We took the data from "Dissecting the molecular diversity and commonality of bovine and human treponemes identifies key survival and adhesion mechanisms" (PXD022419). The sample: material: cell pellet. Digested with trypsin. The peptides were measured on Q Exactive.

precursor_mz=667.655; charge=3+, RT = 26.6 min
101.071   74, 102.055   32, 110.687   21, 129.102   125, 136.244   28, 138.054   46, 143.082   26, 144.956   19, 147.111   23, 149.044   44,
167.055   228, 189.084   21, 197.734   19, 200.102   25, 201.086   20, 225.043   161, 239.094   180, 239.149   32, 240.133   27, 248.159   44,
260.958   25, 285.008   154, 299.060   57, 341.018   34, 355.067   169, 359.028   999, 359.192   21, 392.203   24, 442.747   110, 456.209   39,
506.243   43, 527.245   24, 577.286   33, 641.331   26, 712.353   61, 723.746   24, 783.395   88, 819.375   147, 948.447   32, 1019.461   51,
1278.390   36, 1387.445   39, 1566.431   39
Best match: KQPASEAAAQAEGANAEETK [90%]
Modified residues: none
Theoretical neutral mass: 1999.9447 Da
Observed mass: 1999.943 Da
Peaks accounted for: y8 (819.375), y1-H2O (129.102), b8 (783.395), Q immonium (101.071), b7 (712.353), y10 (1019.461), y2 (248.159), y4 (506.243), y5 (577.286), b2-H2O (239.149), E immonium (102.055), b2-NH3 (240.133), b6 (641.331), b8 2+ (392.203), y1 (147.111), y3-H2O (359.192)